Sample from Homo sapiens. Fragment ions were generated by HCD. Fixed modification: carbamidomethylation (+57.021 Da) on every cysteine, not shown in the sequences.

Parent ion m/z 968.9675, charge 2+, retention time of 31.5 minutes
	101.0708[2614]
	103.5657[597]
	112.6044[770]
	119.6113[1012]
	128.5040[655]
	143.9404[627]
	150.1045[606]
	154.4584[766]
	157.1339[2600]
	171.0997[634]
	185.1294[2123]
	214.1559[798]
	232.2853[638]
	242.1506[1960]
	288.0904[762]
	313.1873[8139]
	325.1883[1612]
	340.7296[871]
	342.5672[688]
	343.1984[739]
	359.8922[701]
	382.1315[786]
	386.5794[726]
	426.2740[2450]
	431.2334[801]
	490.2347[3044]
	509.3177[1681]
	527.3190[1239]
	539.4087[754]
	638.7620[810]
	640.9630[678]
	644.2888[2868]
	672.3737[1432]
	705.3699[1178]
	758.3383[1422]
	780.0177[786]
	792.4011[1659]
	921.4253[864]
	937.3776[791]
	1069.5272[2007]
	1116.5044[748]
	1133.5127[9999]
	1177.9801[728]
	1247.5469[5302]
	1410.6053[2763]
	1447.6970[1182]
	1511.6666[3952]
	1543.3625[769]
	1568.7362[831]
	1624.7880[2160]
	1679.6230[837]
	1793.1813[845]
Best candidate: AIQLTYNPDESSKPNM[Oxidation]I
Confidence in the match: almost certain, 99%
Other contenders: none in contention
Precursor error: -2.2 ppm | Explained intensity: 71% | Bonds covered: 10 of 16
Matched peaks:
immonium Q: 101.0708
a2: 157.1339
b2: 185.1294
int IQ-28: 214.1559
int IQ: 242.1506
b3: 313.1873
int QLT-18: 325.1883
int QLT: 343.1984
b4: 426.2740
y4: 490.2347
b5-18: 509.3177
b5: 527.3190
int PDESSK: 644.2888
b6-18: 672.3737
y6: 705.3699
y7: 792.4011
y8: 921.4253
y10-17: 1116.5044
y10: 1133.5127
y11: 1247.5469
y12: 1410.6053
b13: 1447.6970
y13: 1511.6666